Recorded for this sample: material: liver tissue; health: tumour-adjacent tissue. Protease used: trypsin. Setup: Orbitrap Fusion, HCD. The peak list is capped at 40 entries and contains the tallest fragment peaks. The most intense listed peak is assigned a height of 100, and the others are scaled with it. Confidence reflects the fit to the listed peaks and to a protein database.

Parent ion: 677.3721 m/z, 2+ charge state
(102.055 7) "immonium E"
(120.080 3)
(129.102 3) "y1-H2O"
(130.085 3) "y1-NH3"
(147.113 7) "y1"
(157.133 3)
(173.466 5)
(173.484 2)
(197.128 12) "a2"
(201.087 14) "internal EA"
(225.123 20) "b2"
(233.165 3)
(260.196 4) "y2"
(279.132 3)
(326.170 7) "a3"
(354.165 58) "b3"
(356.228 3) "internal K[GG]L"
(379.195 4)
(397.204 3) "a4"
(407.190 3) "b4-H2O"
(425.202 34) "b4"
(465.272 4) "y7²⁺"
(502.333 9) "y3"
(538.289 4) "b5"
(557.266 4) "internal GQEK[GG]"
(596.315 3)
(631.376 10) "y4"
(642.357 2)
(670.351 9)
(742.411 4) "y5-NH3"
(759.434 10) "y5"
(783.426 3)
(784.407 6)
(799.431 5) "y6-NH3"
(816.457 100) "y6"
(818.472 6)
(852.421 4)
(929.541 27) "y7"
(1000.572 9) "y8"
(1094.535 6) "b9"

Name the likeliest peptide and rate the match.
[Gln->pyro-Glu]-QLEALGQEK[GG]LK (almost certain)

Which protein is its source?
Keratin, type II cytoskeletal 8 (Krt8, P11679), residues 156 to 166.